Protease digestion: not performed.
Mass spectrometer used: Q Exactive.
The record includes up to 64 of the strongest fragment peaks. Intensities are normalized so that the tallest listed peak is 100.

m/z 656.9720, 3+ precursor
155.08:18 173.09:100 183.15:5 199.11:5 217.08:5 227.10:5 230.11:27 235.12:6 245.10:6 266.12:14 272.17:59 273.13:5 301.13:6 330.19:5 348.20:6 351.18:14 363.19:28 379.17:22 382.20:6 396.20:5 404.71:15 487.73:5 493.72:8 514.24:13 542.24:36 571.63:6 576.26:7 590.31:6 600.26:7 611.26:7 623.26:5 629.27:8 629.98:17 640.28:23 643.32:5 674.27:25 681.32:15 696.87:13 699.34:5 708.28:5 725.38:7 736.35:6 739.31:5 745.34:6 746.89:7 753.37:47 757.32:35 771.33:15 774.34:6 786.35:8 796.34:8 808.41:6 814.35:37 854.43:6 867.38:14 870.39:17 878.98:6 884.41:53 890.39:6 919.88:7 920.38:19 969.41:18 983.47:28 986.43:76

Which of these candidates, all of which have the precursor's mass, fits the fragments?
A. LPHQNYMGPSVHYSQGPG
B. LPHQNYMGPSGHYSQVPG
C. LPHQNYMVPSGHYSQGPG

It's C: LPHQNYMVPSGHYSQGPG.

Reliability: 99%
Ion assignments: 173.09 -> y2, 230.11 -> y3, 745.34 -> y7, 986.43 -> y10, 493.72 -> y10++, 348.20 -> b3, 590.31 -> b5, 753.37 -> b6, 884.41 -> b7, 983.47 -> b8, 681.32 -> b12++, 870.39 -> b15++, 155.08 -> y2-H2O, 969.41 -> y10-NH3, 600.26 -> y12-NH3++, 330.19 -> b3-H2O, 736.35 -> b6-NH3, 867.38 -> b7-NH3, 183.15 -> a2, 725.38 -> a6, 235.12 -> int PH, 266.12 -> int HQ, 273.13 -> int HY-CO, 301.13 -> int HY, 379.17 -> int PSGH, 542.24 -> int PSGHY, 629.27 -> int PSGHYS, 640.28 -> int PHQNY, 771.33 -> int PHQNYM